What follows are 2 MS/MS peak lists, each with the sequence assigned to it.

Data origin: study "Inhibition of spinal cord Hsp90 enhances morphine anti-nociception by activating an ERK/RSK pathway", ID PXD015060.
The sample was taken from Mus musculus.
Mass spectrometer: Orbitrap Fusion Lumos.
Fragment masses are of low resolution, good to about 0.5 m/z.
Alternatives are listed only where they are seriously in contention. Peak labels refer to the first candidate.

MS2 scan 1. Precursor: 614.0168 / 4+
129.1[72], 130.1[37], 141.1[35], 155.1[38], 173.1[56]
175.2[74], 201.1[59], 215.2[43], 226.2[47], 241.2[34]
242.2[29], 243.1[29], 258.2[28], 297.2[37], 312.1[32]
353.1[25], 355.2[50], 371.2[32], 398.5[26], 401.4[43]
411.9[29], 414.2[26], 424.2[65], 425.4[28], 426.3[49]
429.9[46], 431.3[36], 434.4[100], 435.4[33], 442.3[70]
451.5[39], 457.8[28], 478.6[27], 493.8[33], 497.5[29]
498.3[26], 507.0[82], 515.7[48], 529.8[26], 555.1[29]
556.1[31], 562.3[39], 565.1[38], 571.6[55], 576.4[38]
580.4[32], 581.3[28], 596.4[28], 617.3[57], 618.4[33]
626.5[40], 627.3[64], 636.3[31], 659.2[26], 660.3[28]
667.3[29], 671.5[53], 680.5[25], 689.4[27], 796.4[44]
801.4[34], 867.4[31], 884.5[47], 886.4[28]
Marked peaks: y1 175.2 | y3 431.3 | y5 617.3 | y14^3+ 529.8 | y16^3+ 596.4 | y18^3+ 671.5 | b2 155.1 | b4 371.2 | b5 442.3 | b7 667.3 | b8 796.4 | b9 867.4 | y7-H3PO4 801.4 | y13-H3PO4^2+ 680.5 | b4-H2O 353.1
Best hit: GPSEAPQEAEAEEGATS[+79.9663]DGEKKR
Estimated probability: 95%
Molecular formula: C95H154N29O45P
Backbone bonds with an ion: 9 of 22

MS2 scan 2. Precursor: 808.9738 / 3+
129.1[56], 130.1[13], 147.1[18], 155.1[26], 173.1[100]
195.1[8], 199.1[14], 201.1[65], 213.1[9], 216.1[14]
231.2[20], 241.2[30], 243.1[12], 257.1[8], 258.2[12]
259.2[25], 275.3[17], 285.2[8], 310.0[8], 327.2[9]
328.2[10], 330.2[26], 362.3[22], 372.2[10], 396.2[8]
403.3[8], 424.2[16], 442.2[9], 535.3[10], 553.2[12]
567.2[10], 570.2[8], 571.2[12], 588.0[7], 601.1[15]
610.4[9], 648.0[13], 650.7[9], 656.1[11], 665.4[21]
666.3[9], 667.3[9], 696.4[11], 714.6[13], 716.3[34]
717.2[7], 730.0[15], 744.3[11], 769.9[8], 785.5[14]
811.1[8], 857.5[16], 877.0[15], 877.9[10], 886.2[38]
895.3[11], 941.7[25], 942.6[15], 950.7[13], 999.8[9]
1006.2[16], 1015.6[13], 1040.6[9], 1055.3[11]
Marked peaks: y1 147.1 | y2 275.3 | y3 362.3 | y5^2+ 310.0 | y6 716.3 | y12^2+ 714.6 | b2 201.1 | b3 330.2 | y1-H2O 129.1 | y7-H3PO4 785.5 | y11-H3PO4^2+ 601.1 | y12-H3PO4^2+ 665.4 | y13-H3PO4^2+ 730.0 | a2 173.1 | y6 isotope 717.2
Best hit: AEEEGGS[+79.9663]EEEGSDRS[+79.9663]PQESKK
Estimated probability: 90%
Molecular formula: C88H143N27O49P2
Backbone bonds with an ion: 8 of 20